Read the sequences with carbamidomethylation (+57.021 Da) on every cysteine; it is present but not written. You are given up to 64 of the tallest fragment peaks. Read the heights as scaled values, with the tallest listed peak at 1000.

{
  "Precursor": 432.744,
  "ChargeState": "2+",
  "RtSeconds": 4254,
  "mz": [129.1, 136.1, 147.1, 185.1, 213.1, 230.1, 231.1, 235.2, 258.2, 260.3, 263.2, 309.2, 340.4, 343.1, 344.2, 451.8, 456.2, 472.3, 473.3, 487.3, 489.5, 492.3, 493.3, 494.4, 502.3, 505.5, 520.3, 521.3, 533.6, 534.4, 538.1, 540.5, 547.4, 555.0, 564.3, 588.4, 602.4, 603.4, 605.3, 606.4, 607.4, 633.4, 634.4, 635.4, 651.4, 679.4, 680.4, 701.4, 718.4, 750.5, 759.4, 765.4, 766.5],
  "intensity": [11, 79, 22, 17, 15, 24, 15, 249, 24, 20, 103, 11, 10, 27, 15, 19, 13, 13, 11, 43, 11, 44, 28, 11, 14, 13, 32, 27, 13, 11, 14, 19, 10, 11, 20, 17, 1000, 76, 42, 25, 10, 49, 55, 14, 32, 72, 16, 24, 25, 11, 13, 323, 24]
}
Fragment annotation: 147.1 is y(1) +K, 260.3 is y(2) +L, 487.3 is y(4) +NI, 602.4 is y(5) +D, 765.4 is y(6) +Y, 263.2 is b(2) +VY, 492.3 is b(4) +DN, 605.3 is b(5) +I, 718.4 is b(6) +L, 701.4 is b(6)-NH3, 235.2 is a(2), 136.1 is Imm-Y, 603.4 is y(5)+i, 766.5 is y(6)+i
Candidates, best first:
  VYDNILK	99%
Monoisotopic mass: 863.4753 Da | Stretches of unproven order: none

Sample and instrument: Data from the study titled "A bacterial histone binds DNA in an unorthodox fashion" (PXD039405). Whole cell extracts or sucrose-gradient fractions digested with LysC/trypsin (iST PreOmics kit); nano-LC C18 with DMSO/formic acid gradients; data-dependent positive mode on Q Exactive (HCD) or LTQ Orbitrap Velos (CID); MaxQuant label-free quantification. The sample: organism: Bdellovibrio bacteriovorus; material: cells; extract: sucrose gradient top fraction (soluble cytosolic proteins); method: LTQ Orbitrap Velos, CID, 120 min stepped gradient. Proteolysis was carried out with trypsin. Which fragmentation method? CID. The fragment scans are low resolution (about ±0.5 m/z).